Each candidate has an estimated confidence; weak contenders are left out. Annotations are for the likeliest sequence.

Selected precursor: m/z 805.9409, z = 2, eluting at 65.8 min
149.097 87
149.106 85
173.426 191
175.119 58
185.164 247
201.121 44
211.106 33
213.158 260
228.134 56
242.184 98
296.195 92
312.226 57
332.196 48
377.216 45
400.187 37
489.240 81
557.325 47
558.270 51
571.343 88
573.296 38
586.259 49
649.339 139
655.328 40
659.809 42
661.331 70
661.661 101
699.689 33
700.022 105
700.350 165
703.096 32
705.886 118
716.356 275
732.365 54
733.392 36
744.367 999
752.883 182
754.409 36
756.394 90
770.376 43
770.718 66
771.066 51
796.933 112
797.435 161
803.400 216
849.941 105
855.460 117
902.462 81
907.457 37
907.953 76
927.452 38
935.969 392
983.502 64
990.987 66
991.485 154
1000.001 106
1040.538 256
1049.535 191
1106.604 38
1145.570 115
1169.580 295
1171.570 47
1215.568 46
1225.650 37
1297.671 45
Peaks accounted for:
  175.12 y1
  201.12 b2
  296.20 b3-H2O
  377.22 y3
  571.34 b5
  649.34 y11 2+
  705.89 y12 2+
  754.41 y6
  756.39 y13 2+
  796.93 p-H2O 2+
  797.44 p-NH3 2+
  855.46 y7
  983.50 y8
  1040.54 y9
  1169.58 y10
  1297.67 y11
First choice: VTLKEGQTYTLTTR
Estimated confidence: very high
PTMs: none
Chemical formula: C70H119N19O24
Theoretical neutral mass: 1609.8675 Da
Error: -0.2 ppm
Explained intensity: 24%
Bonds covered: 10 of 13
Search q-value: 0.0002
Observed mass: 1609.867 Da

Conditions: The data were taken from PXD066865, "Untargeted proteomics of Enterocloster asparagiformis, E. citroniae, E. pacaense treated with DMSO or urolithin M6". Conditions of this sample: material: cell lysate; treatment: vehicle (DMSO); time: 4 h. Protein cleavage by trypsin. Acquisition instrument: Orbitrap Fusion.